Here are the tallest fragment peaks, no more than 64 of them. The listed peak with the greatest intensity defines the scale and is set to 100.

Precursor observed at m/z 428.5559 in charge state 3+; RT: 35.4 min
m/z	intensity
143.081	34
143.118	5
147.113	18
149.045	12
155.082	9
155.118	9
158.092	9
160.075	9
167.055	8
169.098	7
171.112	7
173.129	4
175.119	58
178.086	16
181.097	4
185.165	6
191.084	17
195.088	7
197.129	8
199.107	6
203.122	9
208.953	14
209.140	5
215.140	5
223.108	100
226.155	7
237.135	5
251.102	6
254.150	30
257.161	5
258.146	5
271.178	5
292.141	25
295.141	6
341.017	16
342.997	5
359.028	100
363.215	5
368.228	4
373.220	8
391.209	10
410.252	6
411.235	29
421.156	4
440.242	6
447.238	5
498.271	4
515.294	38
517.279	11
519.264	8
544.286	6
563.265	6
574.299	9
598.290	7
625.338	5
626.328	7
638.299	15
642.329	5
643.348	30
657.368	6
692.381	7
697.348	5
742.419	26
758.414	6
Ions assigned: y1+ (175.119) | y5+ (515.294) | y5++ (258.146) | y6+ (643.348) | y7+ (742.419) | y8++ (440.242) | y10++ (517.279) | b2+ (251.102) | y1-NH3+ (158.092) | y5-NH3+ (498.271) | y6-H2O+ (625.338) | y6-NH3+ (626.328) | a2+ (223.108) | prec++ (642.329) | internal-PGH (292.141) | internal-PGHV (391.209) | internal-PGHVQ (519.264)
Best hit: SYPGHVQPATAR, probability 0.99
PTMs: none; Elemental formula: C56H86N18O17; Monoisotopic mass: 1282.6418 Da; Precursor mass error: +3.1 ppm; Explained intensity: 40%; Bonds covered: 6 of 11; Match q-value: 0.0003; Species: Rattus norvegicus

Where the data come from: Organism(s): Rattus norvegicus. The digestion used trypsin. Peptides were fragmented with HCD and the spectra were recorded on Q Exactive.